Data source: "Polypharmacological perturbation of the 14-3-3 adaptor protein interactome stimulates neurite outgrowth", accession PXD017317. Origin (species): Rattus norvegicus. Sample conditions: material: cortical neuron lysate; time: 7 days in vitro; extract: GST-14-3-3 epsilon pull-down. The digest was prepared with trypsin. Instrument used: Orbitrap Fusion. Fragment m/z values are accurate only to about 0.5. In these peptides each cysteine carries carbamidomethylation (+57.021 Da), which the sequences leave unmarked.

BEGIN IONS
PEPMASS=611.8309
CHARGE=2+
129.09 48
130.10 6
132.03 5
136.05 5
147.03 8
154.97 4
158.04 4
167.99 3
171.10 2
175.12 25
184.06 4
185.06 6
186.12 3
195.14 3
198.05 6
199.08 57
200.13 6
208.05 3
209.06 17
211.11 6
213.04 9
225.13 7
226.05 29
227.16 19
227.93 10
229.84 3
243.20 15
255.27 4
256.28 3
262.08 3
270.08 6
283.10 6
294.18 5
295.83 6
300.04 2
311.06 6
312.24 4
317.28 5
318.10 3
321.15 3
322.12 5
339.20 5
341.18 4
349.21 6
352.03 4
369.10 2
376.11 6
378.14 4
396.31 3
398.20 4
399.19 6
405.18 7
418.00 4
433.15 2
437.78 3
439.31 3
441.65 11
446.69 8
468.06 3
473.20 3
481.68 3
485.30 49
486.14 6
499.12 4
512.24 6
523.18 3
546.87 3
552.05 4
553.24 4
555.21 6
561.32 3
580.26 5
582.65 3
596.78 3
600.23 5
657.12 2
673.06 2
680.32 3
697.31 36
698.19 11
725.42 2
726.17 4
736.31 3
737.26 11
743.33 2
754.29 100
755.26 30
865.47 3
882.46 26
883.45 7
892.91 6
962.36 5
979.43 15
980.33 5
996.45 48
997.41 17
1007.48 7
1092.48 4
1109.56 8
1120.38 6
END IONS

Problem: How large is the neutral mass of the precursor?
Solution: Using (m/z − 1.00728) × 2, the mass is 1221.647 Da.

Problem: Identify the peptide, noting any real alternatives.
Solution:
1. ILNKGPDYFR | 0.99

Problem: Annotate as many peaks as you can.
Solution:
| m/z | ion |
|---|---|
| 136.05 | imm. Y |
| 158.04 | y1-NH3 |
| 175.12 | y1 |
| 199.08 | a2 |
| 209.06 | b2-H2O |
| 227.16 | b2 |
| 322.12 | y2 |
| 341.18 | b3 |
| 441.65 | y7^2 |
| 485.30 | y3 |
| 486.14 | y3 isotope |
| 600.23 | y4 |
| 680.32 | y5-NH3 |
| 697.31 | y5 |
| 698.19 | y5 isotope |
| 736.31 | y6-H2O |
| 737.26 | y6-NH3 |
| 754.29 | y6 |
| 755.26 | y6 isotope |
| 882.46 | y7 |
| 979.43 | y8-NH3 |
| 980.33 | y8-NH3 isotope |
| 996.45 | y8 |
| 997.41 | y8 isotope |
| 1109.56 | y9 |

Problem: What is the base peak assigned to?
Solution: What appears at m/z 754.29 is y6, namely the last 6 residues (GPDYFR), charge 1+.

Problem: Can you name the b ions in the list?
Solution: b2 and b3.

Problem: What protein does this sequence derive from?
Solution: Protein FAM110B (Fam110b, Q5BJX5), residues 29 to 38.

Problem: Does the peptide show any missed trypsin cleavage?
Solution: 1 skipped, after K4.